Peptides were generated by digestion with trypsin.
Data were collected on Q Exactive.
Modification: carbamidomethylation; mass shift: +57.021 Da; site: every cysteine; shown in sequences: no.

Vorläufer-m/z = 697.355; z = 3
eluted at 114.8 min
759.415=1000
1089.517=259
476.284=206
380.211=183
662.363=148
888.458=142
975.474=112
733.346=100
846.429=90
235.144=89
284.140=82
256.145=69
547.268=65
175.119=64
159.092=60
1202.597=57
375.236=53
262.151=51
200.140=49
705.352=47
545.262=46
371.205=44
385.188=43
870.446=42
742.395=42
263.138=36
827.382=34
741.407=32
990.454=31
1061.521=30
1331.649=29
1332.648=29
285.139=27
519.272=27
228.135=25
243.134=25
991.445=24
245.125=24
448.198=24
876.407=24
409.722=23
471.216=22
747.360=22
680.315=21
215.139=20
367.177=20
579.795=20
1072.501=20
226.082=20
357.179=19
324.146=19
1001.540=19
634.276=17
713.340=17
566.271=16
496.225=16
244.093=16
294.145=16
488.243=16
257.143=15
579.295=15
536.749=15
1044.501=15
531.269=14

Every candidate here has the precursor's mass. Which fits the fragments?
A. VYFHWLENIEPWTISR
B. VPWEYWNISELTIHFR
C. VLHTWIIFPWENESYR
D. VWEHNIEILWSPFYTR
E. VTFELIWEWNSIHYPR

Chosen: A (VYFHWLENIEPWTISR). Number of matched b and y ions: 20 for A, 1 for B, 1 for C, 1 for D and 1 for E.

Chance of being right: 99%
Identified fragments:
m/z 159.092: W immonium
m/z 175.119: y_1
m/z 200.140: internal-NI-CO
m/z 215.139: internal-TI
m/z 226.082: internal-EN-H2O
m/z 228.135: internal-NI
m/z 235.144: a_2
m/z 243.134: internal-LE
m/z 244.093: internal-EN
m/z 256.145: internal-PW-CO
m/z 262.151: y_2
m/z 263.138: b_2
m/z 284.140: internal-PW
m/z 324.146: internal-HW
m/z 357.179: internal-LEN
m/z 367.177: b_5++
m/z 371.205: y_6-H2O++
m/z 375.236: y_3
m/z 380.211: y_6++
m/z 385.188: internal-PWT
m/z 448.198: internal-YFH
m/z 471.216: internal-FHW
m/z 476.284: y_4
m/z 488.243: b_7++
m/z 519.272: a_4
m/z 536.749: b_8-NH3++
m/z 545.262: b_8++
m/z 547.268: b_4
m/z 566.271: internal-HWLE
m/z 634.276: internal-YFHW
m/z 662.363: y_5
m/z 705.352: a_5
m/z 733.346: b_5
m/z 741.407: y_6-H2O
m/z 742.395: y_6-NH3
m/z 759.415: y_6
m/z 846.429: b_6
m/z 870.446: y_7-H2O
m/z 888.458: y_7
m/z 975.474: b_7
m/z 1001.540: y_8
m/z 1061.521: a_8
m/z 1089.517: b_8
m/z 1202.597: b_9
m/z 1331.649: b_10
m/z 1332.648: b_10 M+1